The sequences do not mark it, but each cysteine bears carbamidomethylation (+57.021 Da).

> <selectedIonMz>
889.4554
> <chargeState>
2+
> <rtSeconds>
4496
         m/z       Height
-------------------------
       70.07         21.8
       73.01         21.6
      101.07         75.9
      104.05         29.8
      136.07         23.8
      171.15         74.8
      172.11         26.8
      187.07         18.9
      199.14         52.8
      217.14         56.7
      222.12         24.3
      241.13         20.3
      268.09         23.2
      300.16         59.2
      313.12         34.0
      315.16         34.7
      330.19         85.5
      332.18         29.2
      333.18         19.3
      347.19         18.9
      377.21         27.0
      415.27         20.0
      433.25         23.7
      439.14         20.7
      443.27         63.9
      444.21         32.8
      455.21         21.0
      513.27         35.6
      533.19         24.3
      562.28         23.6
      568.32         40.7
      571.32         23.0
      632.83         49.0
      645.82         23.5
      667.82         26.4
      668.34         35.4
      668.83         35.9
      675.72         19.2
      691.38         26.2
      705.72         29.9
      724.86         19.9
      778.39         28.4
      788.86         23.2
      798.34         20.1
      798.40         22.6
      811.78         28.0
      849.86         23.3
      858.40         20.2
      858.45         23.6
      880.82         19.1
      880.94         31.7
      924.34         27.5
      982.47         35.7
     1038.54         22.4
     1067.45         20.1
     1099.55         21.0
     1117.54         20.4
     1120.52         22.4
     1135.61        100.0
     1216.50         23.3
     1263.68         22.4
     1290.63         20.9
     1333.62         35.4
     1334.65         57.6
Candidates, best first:
1. [+43.0058]-TIGEAQPFLSSSTLQR [0.40]
Precursor neutral mass: 1776.896 Da
Annotated peaks: y6 691.38; y7 778.39; y9 1038.54; y10 1135.61; y10^2 568.32; y11 1263.68; b3 315.16; b4 444.21; precursor-NH3^2 880.94; P immonium 70.07; Q immonium 101.07

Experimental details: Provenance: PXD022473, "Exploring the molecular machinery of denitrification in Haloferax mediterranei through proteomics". Source species: Haloferax mediterranei ATCC 33500. Conditions of this sample: strain: R-4 (ATCC 33500); material: membrane fraction (detergent micelles); genotype: wild type; treatment: anaerobic with 50 mM nitrate (denitrifying); time: 6 days anaerobic incubation; medium: 20% salt water with 0.5% yeast extract; extract: Triton X-100 solubilised membrane proteins; method: reversed-phase peptide LC, positive ESI QTOF, Auto MS/MS. Proteins were cut into peptides with trypsin. Fragment ions were generated by CID.